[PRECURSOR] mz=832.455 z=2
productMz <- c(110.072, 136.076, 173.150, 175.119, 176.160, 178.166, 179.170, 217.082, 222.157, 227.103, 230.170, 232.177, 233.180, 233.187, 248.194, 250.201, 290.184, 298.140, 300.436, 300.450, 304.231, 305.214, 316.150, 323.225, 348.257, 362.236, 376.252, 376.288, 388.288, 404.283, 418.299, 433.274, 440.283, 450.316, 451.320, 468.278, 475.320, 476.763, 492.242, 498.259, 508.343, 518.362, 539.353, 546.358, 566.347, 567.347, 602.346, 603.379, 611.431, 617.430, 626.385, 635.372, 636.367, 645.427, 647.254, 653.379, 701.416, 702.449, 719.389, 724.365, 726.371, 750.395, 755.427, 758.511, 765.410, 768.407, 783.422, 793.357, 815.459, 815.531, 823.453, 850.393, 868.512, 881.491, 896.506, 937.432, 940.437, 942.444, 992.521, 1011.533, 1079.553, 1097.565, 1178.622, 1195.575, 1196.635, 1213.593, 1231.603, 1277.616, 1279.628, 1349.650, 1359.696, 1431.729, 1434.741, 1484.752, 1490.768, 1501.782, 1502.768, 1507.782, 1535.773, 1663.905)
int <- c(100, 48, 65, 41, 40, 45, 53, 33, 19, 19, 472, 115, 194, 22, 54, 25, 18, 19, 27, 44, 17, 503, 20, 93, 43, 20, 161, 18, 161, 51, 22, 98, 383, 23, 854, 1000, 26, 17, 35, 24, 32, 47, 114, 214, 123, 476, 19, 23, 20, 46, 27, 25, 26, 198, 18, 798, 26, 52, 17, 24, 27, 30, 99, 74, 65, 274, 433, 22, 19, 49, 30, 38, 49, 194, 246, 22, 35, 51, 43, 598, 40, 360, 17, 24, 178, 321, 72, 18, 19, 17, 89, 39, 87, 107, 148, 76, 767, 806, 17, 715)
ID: (+304.21)-YVSELDSDK(+304.21), probability 0.99
PTMs: a TMTpro tag on the N-terminus and a TMTpro tag on K9
Bonds covered: 7 of 8
Neutral mass: 1662.895 Da
Termini: one end was not made by the enzyme
Fragment matches:
| m/z | ion |
|---|---|
| 136.076 | imm. Y |
| 217.082 | int(SE) |
| 298.140 | int(VSE-H2O) |
| 305.214 | tag ion |
| 316.150 | int(VSE) |
| 440.283 | a1 |
| 451.320 | y1 |
| 468.278 | b1 |
| 539.353 | a2 |
| 566.347 | y2 |
| 567.347 | b2 |
| 626.385 | a3 |
| 635.372 | y3-H2O |
| 636.367 | b3-H2O |
| 653.379 | y3 |
| 750.395 | y4-H2O |
| 755.427 | a4 |
| 765.410 | b4-H2O |
| 768.407 | y4 |
| 783.422 | b4 |
| 823.453 | precursor-H2O++ |
| 868.512 | a5 |
| 881.491 | y5 |
| 896.506 | b5 |
| 992.521 | y6-H2O |
| 1011.533 | b6 |
| 1079.553 | y7-H2O |
| 1097.565 | y7 |
| 1178.622 | y8-H2O |
| 1195.575 | b8-H2O |
| 1196.635 | y8 |
| 1213.593 | b8 |
| 1663.905 | precursor |

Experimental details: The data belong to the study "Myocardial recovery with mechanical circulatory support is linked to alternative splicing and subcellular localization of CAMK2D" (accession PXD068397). The sample was obtained from Homo sapiens. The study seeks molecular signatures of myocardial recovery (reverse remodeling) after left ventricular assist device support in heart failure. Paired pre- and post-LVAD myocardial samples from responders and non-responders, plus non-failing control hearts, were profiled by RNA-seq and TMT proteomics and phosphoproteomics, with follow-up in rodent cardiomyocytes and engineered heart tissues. Heart tissue reduced/alkylated (TCEP, chloroacetamide), SP3 Lys-C/trypsin digestion, TiO2 then Fe-NTA phosphopeptide enrichment, TMTpro labelling, high-pH reversed-phase fractionation into 12 fractions, nanoLC C18 on Q Exactive HF-X, DDA top15 HCD. Cleaved with trypsin. Spectrometer: Q Exactive HF-X. Fragment m/z values are singly charged equivalents where a charge could be assigned, and as recorded otherwise.